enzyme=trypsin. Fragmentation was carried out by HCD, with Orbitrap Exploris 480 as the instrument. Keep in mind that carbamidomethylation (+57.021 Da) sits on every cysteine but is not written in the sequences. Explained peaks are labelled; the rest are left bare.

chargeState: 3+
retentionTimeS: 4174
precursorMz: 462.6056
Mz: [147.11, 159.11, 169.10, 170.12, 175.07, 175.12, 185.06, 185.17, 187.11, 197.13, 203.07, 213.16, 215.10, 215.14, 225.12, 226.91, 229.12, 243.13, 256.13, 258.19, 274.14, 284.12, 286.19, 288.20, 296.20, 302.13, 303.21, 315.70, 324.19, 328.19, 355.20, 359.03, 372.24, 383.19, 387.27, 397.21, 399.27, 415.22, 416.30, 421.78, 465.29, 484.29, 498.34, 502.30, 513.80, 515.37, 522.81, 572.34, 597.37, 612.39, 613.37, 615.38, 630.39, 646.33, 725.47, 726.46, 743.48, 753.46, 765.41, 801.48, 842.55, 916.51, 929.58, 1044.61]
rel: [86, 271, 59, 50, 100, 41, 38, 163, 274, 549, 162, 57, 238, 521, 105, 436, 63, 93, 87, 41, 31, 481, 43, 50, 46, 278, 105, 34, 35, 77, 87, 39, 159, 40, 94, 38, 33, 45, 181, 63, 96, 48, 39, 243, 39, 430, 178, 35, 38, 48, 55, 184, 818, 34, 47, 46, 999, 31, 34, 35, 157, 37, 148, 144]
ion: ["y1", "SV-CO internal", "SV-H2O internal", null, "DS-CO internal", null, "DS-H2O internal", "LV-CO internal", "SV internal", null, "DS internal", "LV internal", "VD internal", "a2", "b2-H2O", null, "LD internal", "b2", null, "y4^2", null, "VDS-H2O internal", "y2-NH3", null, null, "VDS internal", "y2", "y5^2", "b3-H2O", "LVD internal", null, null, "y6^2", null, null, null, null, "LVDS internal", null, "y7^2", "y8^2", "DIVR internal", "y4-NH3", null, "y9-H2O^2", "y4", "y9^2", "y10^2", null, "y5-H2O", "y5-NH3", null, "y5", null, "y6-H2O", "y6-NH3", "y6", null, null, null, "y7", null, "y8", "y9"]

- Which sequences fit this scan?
  * ELVDSVLDIVRK	95%

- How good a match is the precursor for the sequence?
  Calc. m/z 462.6048, error +1.7 ppm.

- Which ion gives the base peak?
  Peak m/z 743.48 -> y6: the last 6 residues (LDIVRK), charge 1+.